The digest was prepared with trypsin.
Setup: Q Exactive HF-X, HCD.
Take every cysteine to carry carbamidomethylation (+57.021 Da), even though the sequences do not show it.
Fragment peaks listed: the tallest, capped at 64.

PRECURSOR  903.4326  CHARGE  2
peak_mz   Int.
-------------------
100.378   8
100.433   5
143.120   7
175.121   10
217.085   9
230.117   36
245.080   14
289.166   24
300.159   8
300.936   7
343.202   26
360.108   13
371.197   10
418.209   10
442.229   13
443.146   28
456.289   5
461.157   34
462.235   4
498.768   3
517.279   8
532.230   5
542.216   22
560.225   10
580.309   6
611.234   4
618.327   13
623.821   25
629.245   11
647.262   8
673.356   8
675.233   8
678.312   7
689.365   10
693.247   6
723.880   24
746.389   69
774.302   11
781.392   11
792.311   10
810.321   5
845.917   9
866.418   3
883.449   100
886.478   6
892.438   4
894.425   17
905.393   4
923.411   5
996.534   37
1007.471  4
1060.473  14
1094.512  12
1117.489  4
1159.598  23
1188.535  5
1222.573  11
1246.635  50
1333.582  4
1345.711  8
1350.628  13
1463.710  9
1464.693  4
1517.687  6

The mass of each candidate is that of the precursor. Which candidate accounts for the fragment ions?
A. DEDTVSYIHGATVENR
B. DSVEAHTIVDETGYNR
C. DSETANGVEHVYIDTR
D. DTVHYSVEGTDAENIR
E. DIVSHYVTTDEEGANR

Answer: A (DEDTVSYIHGATVENR). Matched b and y ions: 30 for A, 4 for B, 2 for C, 3 for D and 4 for E.

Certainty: 99%
Peak annotations:
  175.121 y(1)
  289.166 y(2)
  418.209 y(3)
  517.279 y(4)
  618.327 y(5)
  689.365 y(6)
  746.389 y(7)
  883.449 y(8)
  442.229 y(8)++
  996.534 y(9)
  498.768 y(9)++
  1159.598 y(10)
  580.309 y(10)++
  1246.635 y(11)
  623.821 y(11)++
  1345.711 y(12)
  673.356 y(12)++
  723.880 y(13)++
  781.392 y(14)++
  845.917 y(15)++
  245.080 b(2)
  360.108 b(3)
  461.157 b(4)
  560.225 b(5)
  647.262 b(6)
  810.321 b(7)
  923.411 b(8)
  1060.473 b(9)
  1117.489 b(10)
  1188.535 b(11)
  1517.687 b(14)
  866.418 y(8)-NH3
  443.146 b(4)-H2O
  542.216 b(5)-H2O
  629.245 b(6)-H2O
  792.311 b(7)-H2O
  905.393 b(8)-H2O
  217.085 a(2)
  532.230 a(5)
  894.425 p-H2O++
  230.117 int. GAT